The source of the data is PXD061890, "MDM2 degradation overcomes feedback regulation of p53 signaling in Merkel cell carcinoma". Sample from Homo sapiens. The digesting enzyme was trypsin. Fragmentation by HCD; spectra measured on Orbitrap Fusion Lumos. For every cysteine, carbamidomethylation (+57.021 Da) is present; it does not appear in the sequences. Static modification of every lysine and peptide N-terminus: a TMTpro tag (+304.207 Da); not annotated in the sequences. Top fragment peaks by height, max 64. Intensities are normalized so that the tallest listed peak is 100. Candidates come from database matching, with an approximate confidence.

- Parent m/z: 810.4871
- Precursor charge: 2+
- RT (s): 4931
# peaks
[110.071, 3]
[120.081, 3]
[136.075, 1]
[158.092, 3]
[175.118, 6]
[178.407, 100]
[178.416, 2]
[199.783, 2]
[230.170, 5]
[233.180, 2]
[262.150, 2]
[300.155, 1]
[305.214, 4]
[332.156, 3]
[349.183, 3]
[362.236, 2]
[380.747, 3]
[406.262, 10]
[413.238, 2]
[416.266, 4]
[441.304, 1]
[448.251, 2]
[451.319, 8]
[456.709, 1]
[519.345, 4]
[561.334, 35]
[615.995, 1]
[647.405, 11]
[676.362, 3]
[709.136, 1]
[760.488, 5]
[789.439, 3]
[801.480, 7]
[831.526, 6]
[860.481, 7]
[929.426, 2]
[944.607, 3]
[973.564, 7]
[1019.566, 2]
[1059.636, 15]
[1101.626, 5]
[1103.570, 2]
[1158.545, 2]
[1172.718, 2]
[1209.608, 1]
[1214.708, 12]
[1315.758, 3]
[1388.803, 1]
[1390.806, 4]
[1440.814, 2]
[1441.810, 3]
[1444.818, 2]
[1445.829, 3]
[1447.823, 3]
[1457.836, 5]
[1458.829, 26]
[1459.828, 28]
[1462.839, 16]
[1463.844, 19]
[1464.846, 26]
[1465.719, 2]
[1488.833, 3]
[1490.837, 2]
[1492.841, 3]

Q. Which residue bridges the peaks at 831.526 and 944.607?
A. Gap: 113.081 | Match: leucine or isoleucine (L/I) | Residue mass: 113.084

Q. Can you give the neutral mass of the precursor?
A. Take the m/z, subtract 1.00728, multiply what remains by 2, and you get 1618.960 Da.

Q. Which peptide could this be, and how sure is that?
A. {"TLQLALDLVSSR": "high"}

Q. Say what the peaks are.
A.
mz,ion
158.092,y(1)-NH3
175.118,y(1)
262.150,y(2)
300.155,internal ALD
305.214,cleaved tag
332.156,y(3)-NH3
349.183,y(3)
406.262,b(1)
413.238,internal LALD
448.251,y(4)
519.345,b(2)
561.334,y(5)
647.405,b(3)
676.362,y(6)
760.488,b(4)
789.439,y(7)
801.480,precursor-H2O 2+
831.526,b(5)
860.481,y(8)
944.607,b(6)
973.564,y(9)
1059.636,b(7)
1101.626,y(10)
1172.718,b(8)
1214.708,y(11)

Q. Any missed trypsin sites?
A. Count: 0.

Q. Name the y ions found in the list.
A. y1, y2, y3, y4, y5, y6, y7, y8, y9, y10 and y11.